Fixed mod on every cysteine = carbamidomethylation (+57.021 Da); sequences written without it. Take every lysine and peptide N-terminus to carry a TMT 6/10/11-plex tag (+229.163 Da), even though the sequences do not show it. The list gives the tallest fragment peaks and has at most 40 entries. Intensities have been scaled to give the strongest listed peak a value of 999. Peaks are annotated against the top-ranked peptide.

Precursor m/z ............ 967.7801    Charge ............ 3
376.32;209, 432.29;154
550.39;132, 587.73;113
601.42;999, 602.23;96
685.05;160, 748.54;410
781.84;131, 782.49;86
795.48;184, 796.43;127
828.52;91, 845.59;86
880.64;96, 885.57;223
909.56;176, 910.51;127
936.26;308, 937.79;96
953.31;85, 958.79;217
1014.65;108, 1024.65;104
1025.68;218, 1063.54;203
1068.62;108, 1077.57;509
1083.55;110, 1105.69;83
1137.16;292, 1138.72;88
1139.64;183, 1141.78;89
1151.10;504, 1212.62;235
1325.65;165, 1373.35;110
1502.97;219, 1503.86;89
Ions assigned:
376.32	y1
601.42	y3
748.54	y4
885.57	y5
1014.65	y6
845.59	y12^2
1141.78	y17^2
1083.55	b8
1212.62	b9
1325.65	b10
828.52	b13^2
1077.57	b17^2
1151.10	b18^2
1068.62	b17-H2O^2
602.23	y3 isotope
Ranking: {"SESSSSCEELNSEMTEHFPQK": "90%"}
Mods: only the fixed ones
Monoisotopic mass: 2900.3210 Da
Mass error: -0.9 ppm
Intensity explained: 51%
Backbone bonds with an ion: 10 of 20
Species: Homo sapiens
Measured neutral mass: 2900.318 Da
Residues whose order the peaks leave open: S1-S4, S5-E8, N11-E13, M14-T15, P19-Q20

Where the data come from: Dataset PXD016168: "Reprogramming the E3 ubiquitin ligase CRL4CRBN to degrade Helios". In terms of species, the sample is from Homo sapiens. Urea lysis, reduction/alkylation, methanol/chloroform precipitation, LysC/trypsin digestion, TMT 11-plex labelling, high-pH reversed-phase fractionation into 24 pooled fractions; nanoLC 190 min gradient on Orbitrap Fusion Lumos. Experimental condition: run type: fraction series; strain: Jurkat; material: cells; health: T-cell acute lymphoblastic leukemia cell line; time: 4 hours; tmt channels: vehicle (DMSO) x3, ALV1 1 µM, ALV2 1 µM; fraction: 18. Protease: trypsin. How were the spectra acquired? On Orbitrap Fusion Lumos, using CID. Fragments were measured at unit resolution, so match them within 0.5 m/z.